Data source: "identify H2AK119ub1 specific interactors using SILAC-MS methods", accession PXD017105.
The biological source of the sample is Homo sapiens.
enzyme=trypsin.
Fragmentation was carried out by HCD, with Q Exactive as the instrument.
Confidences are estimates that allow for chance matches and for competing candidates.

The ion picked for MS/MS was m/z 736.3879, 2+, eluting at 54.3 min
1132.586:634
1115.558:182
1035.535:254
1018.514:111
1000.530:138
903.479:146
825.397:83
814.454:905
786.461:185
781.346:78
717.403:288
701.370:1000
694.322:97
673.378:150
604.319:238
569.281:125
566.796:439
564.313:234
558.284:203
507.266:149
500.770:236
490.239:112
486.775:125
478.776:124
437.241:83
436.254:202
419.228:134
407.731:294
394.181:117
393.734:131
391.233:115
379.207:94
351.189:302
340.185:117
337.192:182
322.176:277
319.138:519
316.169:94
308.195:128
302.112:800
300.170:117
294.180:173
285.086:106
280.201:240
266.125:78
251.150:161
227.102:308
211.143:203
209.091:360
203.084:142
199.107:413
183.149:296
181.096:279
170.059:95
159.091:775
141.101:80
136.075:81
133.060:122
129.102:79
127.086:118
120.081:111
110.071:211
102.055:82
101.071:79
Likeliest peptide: EPLPPIQQHIWN
Confidence in the match: very strong
Theoretical neutral mass: 1470.7619 Da | Explained intensity: 66% | Bonds covered: 7 of 11 | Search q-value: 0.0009 | Protein: X-ray repair cross-complementing protein 5 (XRCC5, P13010) | Position in protein: 503-514 | Species: Homo sapiens
Explained peaks:
  133.06 y1
  319.14 y2
  569.28 y4
  825.40 y6
  1035.54 y8
  1132.59 y9
  566.80 y9^2+
  227.10 b2
  340.19 b3
  437.24 b4
  302.11 y2-NH3
  1018.51 y8-NH3
  1115.56 y9-NH3
  558.28 y9-NH3^2+
  209.09 b2-H2O
  322.18 b3-H2O
  419.23 b4-H2O
  102.06 a1
  199.11 a2
  183.15 int PL-CO
  211.14 int PL
  251.15 int HI
  266.13 int QH
  300.17 int IW
  308.20 int PLP
  379.21 int QHI
  394.18 int QQH
  436.25 int PPIQ
  507.27 int IQQH
  564.31 int PPIQQ
  604.32 int PIQQH
  701.37 int PPIQQH
  717.40 int PIQQHI
  101.07 imm(Q)
  110.07 imm(H)
  159.09 imm(W)